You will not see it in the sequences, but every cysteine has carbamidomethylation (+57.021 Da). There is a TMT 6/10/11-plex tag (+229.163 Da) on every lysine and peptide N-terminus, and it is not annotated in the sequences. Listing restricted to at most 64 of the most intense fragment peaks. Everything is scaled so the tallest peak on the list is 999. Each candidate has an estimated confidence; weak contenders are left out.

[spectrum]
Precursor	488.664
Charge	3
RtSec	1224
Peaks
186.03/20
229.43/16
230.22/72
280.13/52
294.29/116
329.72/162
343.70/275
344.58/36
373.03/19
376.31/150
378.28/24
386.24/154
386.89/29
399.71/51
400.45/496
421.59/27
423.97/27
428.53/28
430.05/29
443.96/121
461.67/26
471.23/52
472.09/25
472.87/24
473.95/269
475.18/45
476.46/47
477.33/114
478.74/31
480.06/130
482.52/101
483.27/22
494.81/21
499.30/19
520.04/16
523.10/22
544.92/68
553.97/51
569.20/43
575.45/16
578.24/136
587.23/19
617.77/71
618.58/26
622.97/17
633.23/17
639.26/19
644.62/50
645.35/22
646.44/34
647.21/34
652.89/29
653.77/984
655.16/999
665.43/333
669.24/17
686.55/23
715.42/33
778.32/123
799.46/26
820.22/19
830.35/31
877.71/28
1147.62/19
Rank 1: KVISTTK, probable / KVLSTTK, unlikely
Modifications: only the fixed ones
Formula: C58[13C]12H125N12[15N]3O17
Intensity explained: 33%
Measured neutral mass: 1462.970 Da
Stretches of unproven order: none
Identified fragments under the best match:
m/z 400.45: b3^2+
m/z 665.43: y4
m/z 343.70: b2^2+
m/z 376.31: y1
m/z 578.24: y3
m/z 778.32: y5
m/z 443.96: b4^2+
m/z 294.29: b1^2+
m/z 477.33: y2
m/z 544.92: b6^2+
m/z 877.71: y6
m/z 799.46: b3
m/z 686.55: b2

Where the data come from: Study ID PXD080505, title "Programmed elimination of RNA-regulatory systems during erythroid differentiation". The study covers Homo sapiens and Mus musculus. Conditions of this sample: material: sorted blood reticulocytes; method: TMT multiplexed, SPS-MS3 with FAIMS; fraction: BPRP fraction 08. The digesting enzyme was trypsin. Fragmentation was done with CID. Fragment masses are of low resolution, good to about 0.5 m/z.